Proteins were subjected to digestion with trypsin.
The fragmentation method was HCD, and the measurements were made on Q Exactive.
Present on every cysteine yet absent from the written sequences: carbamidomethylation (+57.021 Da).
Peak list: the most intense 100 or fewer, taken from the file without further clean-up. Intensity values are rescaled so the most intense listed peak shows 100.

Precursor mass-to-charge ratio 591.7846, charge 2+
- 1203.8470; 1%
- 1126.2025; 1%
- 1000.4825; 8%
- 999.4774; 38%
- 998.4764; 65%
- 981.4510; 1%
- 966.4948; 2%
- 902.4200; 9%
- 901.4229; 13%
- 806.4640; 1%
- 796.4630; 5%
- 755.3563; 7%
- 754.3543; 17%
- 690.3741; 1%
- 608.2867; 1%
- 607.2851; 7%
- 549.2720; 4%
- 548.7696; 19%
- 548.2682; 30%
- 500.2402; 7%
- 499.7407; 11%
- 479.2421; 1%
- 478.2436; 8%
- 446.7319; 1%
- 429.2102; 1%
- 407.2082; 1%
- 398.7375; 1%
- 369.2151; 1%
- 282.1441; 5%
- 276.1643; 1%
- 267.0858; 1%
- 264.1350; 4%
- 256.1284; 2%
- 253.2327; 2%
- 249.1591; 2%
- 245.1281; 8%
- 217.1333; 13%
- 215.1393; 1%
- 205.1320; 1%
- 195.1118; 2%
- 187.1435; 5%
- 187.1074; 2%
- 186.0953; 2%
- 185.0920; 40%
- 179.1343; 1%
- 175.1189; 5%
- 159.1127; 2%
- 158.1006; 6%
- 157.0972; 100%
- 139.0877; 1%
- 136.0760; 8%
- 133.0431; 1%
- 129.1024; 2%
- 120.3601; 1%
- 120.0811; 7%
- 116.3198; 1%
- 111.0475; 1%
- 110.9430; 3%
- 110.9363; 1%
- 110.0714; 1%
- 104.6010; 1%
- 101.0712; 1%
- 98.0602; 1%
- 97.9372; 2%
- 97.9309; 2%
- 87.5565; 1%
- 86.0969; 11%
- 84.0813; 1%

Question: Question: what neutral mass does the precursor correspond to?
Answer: It comes to 1181.555 Da, via (m/z − 1.00728) × 2.

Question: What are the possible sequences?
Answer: {"SPPFFEAMTR": "confident, 99%"}

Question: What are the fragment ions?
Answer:
- 120.0811: F immonium
- 157.0972: a2
- 158.1006: a2+i
- 175.1189: y1
- 185.0920: b2
- 186.0953: b2+i
- 195.1118: internal PP
- 217.1333: internal PF-CO
- 245.1281: internal PF
- 264.1350: b3-H2O
- 276.1643: y2
- 282.1441: b3
- 407.2082: y3
- 429.2102: b4
- 478.2436: y4
- 499.7407: y8^2
- 500.2402: y8^2+i
- 548.2682: y9^2
- 548.7696: y9^2+i
- 549.2720: y9^2+2i
- 607.2851: y5
- 608.2867: y5+i
- 754.3543: y6
- 755.3563: y6+i
- 901.4229: y7
- 902.4200: y7+i
- 981.4510: y8-NH3
- 998.4764: y8
- 999.4774: y8+i
- 1000.4825: y8+2i

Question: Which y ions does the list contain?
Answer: y1, y2, y3, y4, y5, y6, y7, y8 and y9.

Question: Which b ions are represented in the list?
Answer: b2, b3 and b4.

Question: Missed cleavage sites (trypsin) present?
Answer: Missed sites: 0.

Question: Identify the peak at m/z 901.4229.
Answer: m/z 901.4229, ion y7, the last 7 residues (FFEAMTR), charge 1+.